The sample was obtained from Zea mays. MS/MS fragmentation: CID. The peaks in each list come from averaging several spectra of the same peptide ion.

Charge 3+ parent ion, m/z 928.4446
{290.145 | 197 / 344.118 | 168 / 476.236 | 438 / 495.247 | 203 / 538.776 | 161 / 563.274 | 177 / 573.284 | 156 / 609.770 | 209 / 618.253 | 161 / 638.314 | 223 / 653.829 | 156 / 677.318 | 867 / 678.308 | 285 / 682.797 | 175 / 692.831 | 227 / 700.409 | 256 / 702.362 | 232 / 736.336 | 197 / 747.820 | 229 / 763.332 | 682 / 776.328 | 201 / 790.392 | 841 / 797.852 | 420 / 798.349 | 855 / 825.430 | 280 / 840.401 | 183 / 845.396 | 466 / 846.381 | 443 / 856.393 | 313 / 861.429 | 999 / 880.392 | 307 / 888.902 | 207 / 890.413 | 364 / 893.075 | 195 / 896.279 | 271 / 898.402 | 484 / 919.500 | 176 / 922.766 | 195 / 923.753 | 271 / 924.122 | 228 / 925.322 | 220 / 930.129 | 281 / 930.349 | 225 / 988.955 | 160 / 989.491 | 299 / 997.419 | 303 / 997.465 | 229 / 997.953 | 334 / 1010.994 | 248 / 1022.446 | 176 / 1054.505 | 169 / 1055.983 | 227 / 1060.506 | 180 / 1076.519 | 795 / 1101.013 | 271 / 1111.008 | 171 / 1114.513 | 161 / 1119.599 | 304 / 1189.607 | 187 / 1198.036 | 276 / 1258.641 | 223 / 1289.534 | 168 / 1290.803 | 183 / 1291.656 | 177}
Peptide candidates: {"YKPDMQPDELFETISQALNSSVDR": "99%"}
Elemental formula: C120H187N31O43S | Calculated monoisotopic mass: 2782.3120 Da
Fragment assignments:
  290.145 y2
  344.118 internal-PDM
  476.236 y4
  495.247 y9^2+
  538.776 y10^2+
  563.274 y5
  618.253 b5-NH3
  677.318 y6
  682.797 b11^2+
  763.332 b6
  790.392 y7
  797.852 b13^2+
  840.401 y15^2+
  845.396 b14-H2O^2+
  861.429 y8
  888.902 b15-H2O^2+
  922.766 p-NH3^3+
  988.955 b17-NH3^2+
  989.491 y9
  997.465 b17^2+
  997.953 b17^2+ isotope
  1010.994 y18^2+
  1076.519 y10
  1111.008 b19^2+
  1189.607 y11
  1198.036 b21^2+